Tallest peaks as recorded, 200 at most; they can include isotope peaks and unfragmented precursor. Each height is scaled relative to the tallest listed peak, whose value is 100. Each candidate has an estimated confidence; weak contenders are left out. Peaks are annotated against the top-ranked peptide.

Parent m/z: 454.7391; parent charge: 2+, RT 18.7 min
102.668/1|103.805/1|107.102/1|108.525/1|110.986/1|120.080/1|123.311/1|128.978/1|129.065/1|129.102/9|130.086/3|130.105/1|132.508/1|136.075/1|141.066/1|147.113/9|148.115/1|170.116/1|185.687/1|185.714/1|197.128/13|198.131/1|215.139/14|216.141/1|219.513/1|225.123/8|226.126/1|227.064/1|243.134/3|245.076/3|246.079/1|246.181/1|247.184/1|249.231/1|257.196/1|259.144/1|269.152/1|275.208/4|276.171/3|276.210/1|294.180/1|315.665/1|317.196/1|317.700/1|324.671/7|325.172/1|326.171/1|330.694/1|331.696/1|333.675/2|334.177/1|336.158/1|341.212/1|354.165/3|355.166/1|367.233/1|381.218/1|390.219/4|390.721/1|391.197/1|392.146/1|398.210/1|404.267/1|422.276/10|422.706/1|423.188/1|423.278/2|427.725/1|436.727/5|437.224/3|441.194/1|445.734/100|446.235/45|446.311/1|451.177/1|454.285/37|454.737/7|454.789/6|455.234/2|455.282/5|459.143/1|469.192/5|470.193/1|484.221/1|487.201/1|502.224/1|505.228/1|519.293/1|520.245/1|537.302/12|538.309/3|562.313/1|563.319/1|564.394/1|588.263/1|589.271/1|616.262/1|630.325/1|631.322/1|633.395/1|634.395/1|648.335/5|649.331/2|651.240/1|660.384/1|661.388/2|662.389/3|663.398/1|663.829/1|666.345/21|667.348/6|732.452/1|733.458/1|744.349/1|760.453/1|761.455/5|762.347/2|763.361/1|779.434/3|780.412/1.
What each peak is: 120.080 F immonium, 129.102 y1-H2O, 130.086 y1-NH3, 130.105 y1-H2O 13C, 147.113 y1, 148.115 y1 13C, 215.139 a2, 216.141 a2 13C, 225.123 b2-H2O, 226.126 b2-H2O 13C, 227.064 internal-ED-H2O, 243.134 b2, 245.076 internal-ED, 246.079 internal-ED 13C, 257.196 y2-H2O, 269.152 y4 2+, 275.208 y2, 276.171 internal-FK, 276.210 y2 13C, 324.671 y5-H2O 2+, 325.172 y5-H2O 2+ 13C, 333.675 y5 2+, 334.177 y5 2+ 13C, 354.165 b3-H2O, 355.166 b3-H2O 13C, 390.219 y6 2+, 390.721 y6 2+ 13C, 391.197 internal-DFK, 392.146 internal-EDF, 404.267 y3-H2O, 422.276 y3, 423.278 y3 13C, 445.734 prec-H2O 2+, 446.235 prec-H2O 2+ 13C, 454.737 prec 2+, 455.234 prec 2+ 13C, 469.192 b4-H2O, 470.193 b4-H2O 13C, 487.201 b4, 505.228 internal-LEDF, 519.293 y4-H2O, 537.302 y4, 538.309 y4 13C, 616.262 b5-H2O, 648.335 y5-H2O, 666.345 y5, 667.348 y5 13C, 744.349 b6-H2O, 779.434 y6
Possible peptides:
1) ELEDFKK	99%
Mods: none; Molecular formula: C41H65N9O14; Monoisotopic mass: 907.4651 Da; Precursor mass error: -1.6 ppm; Explained intensity: 74%; Cleavages seen: 6 of 6; Neutral mass: 907.464 Da

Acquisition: The sample: run type: standard. Precursor fragmentation: HCD. The sample consists of synthetic peptides.